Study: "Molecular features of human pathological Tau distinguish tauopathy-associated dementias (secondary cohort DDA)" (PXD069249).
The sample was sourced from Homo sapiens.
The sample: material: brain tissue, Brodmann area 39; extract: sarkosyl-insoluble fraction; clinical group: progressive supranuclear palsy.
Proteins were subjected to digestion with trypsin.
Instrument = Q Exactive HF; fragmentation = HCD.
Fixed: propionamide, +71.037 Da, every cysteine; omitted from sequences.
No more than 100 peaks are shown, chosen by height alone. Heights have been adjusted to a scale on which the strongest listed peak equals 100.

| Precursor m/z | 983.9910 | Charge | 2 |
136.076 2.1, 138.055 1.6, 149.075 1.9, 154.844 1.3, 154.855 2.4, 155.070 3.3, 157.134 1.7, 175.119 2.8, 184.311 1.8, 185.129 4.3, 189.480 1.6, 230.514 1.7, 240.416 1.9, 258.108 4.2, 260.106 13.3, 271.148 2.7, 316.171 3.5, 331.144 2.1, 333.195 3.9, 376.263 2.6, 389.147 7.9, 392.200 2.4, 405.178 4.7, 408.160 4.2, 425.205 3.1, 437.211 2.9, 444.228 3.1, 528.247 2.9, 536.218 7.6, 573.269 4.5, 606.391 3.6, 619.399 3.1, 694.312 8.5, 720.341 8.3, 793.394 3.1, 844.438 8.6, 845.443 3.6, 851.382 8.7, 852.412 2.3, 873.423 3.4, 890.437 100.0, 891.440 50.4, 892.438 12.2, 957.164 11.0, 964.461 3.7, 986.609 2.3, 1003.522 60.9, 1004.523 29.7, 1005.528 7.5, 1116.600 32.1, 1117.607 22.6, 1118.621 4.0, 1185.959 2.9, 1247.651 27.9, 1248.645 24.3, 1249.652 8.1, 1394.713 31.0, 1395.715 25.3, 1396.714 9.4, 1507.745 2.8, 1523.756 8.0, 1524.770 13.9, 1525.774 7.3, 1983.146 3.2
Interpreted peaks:
- y1, 175.12
- y3, 437.21
- y6, 694.31
- y7, 793.39
- y8, 890.44
- y9, 1003.52
- y10, 1116.60
- y11, 1247.65
- y12, 1394.71
- y13, 1523.76
- b2, 185.13
- b3, 316.17
- b4, 444.23
- b5, 573.27
- b6, 720.34
- b7, 851.38
- b8, 964.46
- y8-NH3, 873.42
- a2, 157.13
- internal QE, 258.11
- internal MQ, 260.11
- internal AMQ, 331.14
- internal MQE, 389.15
- internal FMI, 392.20
- internal QEF, 405.18
- internal EFM, 408.16
- internal MQEF, 536.22
- y8 iso1, 891.44
- y8 iso2, 892.44
- y9 iso1, 1004.52
- y9 iso2, 1005.53
- y10 iso1, 1117.61
- y11 iso1, 1248.65
- y11 iso2, 1249.65
- y12 iso1, 1395.72
- y12 iso2, 1396.71
- y13 iso1, 1524.77
- y13 iso2, 1525.77
Sequences that fit: {"LAMQEFMILPVGAES(fo)FR": "85%"}
Mods: formylation on S15
Mass error: -0.9 ppm
Share of listed intensity explained: 88%
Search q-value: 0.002
Source protein: Gamma-enolase (ENO2, P09104)
Organism: Homo sapiens
Neutral mass: 1965.967 Da
Residues whose order the peaks leave open: L1-A2, G12-E14, S15-F16